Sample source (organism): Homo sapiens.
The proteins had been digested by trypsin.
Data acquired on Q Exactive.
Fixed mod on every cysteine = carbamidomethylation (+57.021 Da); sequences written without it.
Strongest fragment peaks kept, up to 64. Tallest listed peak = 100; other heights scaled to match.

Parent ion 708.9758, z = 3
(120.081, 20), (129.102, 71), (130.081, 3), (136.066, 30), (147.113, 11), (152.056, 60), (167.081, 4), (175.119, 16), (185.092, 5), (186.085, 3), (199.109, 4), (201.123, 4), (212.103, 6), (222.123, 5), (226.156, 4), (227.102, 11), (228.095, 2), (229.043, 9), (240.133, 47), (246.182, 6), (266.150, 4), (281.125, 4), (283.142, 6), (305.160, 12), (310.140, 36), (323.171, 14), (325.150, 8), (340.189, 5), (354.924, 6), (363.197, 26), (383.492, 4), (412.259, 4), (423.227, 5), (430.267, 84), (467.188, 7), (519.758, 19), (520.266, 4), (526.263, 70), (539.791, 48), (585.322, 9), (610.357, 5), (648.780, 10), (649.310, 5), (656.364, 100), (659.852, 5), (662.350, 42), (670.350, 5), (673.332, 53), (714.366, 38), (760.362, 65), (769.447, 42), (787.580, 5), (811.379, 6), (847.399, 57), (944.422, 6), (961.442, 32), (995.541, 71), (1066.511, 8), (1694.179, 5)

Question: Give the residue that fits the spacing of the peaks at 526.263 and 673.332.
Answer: Gap of 147.069 observed, consistent with residue mass 147.068 for phenylalanine (F).

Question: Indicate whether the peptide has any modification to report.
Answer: Yep: phosphorylation on S9.

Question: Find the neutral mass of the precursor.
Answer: From (m/z − 1.00728) × 3 we get 2123.906 Da.

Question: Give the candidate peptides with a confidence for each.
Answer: {"KLDVEEPDS(ph)ANSSFYSTR": "99%"}

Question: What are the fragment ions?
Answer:
imm. F	120.081
y1	175.119
b3-NH3	340.189
y3	363.197
y4	526.263
b5	585.322
y5	673.332
b6	714.366
y6	760.362
y7	847.399
y8-NH3	944.422
y8	961.442
b10-H3PO4	1066.511

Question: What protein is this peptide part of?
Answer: Nuclear mitotic apparatus protein 1 (NUMA1, Q14980), residues 1822 to 1839.

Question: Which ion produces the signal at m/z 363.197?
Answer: m/z 363.197 is labelled y3, which refers to the last 3 residues (STR), charge 1+.

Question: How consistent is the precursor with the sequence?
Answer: Calculation gives m/z 708.9756, hence an error of +0.3 ppm.

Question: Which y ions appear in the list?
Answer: y1, y3, y4, y5, y6, y7 and y8.